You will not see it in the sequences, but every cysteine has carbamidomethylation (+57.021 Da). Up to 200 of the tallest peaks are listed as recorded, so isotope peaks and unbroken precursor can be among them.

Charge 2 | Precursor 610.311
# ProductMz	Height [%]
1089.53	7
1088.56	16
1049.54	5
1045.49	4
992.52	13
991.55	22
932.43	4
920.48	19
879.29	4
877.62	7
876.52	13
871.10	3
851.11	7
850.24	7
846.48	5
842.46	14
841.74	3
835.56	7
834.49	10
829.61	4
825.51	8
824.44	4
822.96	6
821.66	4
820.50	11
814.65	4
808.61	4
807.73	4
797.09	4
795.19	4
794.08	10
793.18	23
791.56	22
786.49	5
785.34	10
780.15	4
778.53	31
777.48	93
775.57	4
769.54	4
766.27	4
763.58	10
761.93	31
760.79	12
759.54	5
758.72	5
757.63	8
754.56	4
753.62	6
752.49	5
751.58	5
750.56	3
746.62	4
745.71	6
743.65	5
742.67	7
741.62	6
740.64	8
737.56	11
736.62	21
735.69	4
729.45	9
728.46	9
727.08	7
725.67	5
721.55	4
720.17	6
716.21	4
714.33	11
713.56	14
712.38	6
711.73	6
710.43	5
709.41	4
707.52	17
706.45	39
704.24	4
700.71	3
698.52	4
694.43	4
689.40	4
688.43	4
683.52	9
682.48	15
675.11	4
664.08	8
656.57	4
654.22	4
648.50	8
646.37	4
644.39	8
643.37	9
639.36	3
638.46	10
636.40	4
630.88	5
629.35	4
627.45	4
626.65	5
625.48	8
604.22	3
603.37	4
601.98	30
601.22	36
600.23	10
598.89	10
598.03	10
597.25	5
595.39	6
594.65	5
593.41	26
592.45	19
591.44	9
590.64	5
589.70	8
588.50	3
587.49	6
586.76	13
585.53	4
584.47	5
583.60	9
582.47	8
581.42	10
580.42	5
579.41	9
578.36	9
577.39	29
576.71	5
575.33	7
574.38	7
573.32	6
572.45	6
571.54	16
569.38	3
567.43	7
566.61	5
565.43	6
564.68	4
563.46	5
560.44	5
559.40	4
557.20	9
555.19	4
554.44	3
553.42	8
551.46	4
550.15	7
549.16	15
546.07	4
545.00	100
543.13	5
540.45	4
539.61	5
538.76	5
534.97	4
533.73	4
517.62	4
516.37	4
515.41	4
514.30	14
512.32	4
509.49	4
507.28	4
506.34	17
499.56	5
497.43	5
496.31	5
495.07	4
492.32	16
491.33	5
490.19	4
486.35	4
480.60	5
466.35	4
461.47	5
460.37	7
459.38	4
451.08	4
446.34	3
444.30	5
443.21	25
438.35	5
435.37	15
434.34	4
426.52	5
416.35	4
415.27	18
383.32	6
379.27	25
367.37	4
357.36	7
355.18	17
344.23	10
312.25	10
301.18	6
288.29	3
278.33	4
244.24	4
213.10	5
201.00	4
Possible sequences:
  MPDVAEAAFLR (0.99)
Modifications: none; Molecular formula: C54H86N14O16S; Intensity explained: 33%; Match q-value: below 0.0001
Peak annotations: 288.29 = y2, 344.23 = b3, 415.27 = a4, 435.37 = y3, 443.21 = b4, 444.30 = b4 M+1, 506.34 = y4, 507.28 = y4 M+1, 514.30 = b5, 515.41 = b5 M+1, 545.00 = y10^2, 577.39 = y5, 578.36 = y5 M+1, 601.22 = prec-18^2, 643.37 = b6, 688.43 = y6-18, 706.45 = y6, 707.52 = y6 M+1, 777.48 = y7, 778.53 = y7 M+1, 785.34 = b8, 786.49 = b8 M+1, 876.52 = y8, 877.62 = y8 M+1, 932.43 = b9, 991.55 = y9, 992.52 = y9 M+1, 1045.49 = b10, 1088.56 = y10, 1089.53 = y10 M+1

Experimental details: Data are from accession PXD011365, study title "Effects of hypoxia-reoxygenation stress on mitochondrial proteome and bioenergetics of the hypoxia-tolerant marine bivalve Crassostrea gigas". The material is from Magallana gigas. Experimental condition: material: gill mitochondria; extract: phosphoprotein-enriched mitochondrial proteins. Digested with trypsin. Fragment masses are of low resolution, good to about 0.5 m/z.